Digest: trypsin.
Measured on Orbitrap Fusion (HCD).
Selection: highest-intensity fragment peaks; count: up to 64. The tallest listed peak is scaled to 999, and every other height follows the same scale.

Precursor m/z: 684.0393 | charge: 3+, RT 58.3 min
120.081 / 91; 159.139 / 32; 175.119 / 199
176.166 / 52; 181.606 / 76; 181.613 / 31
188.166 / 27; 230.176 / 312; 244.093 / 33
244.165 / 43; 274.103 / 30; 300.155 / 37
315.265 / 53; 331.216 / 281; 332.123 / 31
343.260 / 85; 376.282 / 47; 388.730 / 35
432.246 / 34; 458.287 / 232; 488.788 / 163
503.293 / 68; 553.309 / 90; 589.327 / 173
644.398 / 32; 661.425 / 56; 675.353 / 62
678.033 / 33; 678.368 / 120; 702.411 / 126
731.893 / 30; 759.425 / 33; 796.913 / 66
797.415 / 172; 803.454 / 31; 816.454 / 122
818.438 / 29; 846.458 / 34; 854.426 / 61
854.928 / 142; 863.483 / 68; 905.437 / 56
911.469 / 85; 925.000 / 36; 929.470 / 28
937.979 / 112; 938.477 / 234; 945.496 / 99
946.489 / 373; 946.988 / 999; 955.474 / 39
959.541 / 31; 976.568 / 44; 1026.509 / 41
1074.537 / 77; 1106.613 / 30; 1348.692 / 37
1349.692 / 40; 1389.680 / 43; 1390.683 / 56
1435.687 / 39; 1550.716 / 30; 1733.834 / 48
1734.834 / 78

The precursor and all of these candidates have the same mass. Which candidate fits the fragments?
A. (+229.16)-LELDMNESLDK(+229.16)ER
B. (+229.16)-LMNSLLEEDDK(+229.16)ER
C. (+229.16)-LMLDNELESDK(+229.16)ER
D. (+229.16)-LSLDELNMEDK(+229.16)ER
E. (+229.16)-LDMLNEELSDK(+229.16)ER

(E)
The counts of b and y ions that match are 13 for A, 9 for B, 15 for C, 8 for D and 20 for E.

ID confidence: secure, 99%
Ion assignments: [(175.119, "y1"), (244.093, "int NE"), (315.265, "a1"), (331.216, "y3^2"), (343.260, "b1"), (388.730, "y4^2"), (432.246, "y5^2"), (458.287, "b2"), (488.788, "y6^2"), (553.309, "y7^2"), (589.327, "b3"), (644.398, "y3-NH3"), (661.425, "y3"), (678.033, "precursor-H2O^3"), (678.368, "precursor-NH3^3"), (702.411, "b4"), (759.425, "y4-NH3"), (796.913, "y11^2"), (816.454, "b5"), (846.458, "y5-NH3"), (854.426, "y12^2"), (863.483, "y5"), (945.496, "b6"), (959.541, "y6-NH3"), (976.568, "y6"), (1074.537, "b7"), (1348.692, "y9"), (1349.692, "y9+i"), (1389.680, "b10"), (1390.683, "b10+i")]